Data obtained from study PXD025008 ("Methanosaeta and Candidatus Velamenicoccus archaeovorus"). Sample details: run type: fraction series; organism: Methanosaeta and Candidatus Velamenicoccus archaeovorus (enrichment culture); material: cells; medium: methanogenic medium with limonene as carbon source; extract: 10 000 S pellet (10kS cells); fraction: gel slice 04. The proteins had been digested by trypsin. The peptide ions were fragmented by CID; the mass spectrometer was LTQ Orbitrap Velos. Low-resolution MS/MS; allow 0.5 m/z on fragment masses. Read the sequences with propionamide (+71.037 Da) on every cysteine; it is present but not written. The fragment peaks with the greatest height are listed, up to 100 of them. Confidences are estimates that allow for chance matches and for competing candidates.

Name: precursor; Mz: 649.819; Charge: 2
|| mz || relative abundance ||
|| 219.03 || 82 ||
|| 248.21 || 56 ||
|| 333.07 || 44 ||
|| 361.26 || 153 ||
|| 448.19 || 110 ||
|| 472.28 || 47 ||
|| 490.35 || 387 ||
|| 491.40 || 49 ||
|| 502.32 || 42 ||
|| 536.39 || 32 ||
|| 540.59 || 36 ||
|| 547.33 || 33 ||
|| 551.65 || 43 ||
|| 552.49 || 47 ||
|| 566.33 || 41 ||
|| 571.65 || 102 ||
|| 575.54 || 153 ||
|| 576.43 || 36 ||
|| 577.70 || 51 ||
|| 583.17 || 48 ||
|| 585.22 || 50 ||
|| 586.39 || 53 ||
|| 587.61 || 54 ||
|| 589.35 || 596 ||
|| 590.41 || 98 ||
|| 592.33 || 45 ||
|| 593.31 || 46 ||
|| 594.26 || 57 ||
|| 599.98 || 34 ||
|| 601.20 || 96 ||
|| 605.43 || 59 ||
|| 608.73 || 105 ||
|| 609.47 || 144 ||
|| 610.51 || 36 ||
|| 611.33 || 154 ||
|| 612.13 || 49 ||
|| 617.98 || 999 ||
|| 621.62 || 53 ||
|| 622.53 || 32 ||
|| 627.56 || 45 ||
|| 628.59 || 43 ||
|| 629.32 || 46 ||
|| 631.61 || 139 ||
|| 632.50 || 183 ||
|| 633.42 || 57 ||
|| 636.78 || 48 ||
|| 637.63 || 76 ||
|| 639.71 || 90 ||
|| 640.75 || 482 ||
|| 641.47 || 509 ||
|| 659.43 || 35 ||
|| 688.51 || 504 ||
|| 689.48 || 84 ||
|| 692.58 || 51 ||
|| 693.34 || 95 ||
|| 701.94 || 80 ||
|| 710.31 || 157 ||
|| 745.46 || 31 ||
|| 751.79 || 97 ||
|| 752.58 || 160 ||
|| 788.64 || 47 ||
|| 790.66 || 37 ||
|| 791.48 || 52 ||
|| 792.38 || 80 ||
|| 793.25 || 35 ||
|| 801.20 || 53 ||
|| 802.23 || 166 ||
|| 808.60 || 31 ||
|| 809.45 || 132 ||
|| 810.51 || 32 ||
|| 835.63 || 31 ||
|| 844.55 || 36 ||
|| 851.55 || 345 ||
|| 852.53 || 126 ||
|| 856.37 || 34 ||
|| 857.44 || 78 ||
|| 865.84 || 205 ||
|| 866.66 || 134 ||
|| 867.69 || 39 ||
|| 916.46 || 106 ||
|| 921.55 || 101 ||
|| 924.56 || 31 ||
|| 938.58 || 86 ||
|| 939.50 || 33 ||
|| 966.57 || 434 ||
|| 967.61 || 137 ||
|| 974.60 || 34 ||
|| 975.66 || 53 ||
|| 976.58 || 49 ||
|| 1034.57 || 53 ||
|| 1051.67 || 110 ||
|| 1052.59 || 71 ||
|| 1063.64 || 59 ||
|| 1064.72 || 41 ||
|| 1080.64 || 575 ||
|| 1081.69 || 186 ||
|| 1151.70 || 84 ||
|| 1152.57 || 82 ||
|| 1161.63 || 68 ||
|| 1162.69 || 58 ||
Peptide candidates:
* M[+15.9949]ANDYVVELTK [almost certain, 99%]
Modifications: oxidation on M1 | Explained intensity: 50% | Backbone bonds with an ion: 9 of 10 | Precursor neutral mass: 1297.623 Da | Order taken from the database: T10-K11
Ions assigned:
219.03 b2
248.21 y2
361.26 y3
448.19 b4
490.35 y4
491.40 y4+i
589.35 y5
590.41 y5+i
593.31 b5-H2O
594.26 b5-NH3
611.33 b5
640.75 prec-H2O²⁺
688.51 y6
689.48 y6+i
693.34 b6-NH3
710.31 b6
791.48 b7-H2O
792.38 b7-NH3
793.25 b7-NH3+i
809.45 b7
810.51 b7+i
851.55 y7
852.53 y7+i
938.58 b8
939.50 b8+i
966.57 y8
967.61 y8+i
1034.57 b9-NH3
1051.67 b9
1052.59 b9+i
1063.64 y9-NH3
1064.72 y9-NH3+i
1080.64 y9
1081.69 y9+i
1151.70 y10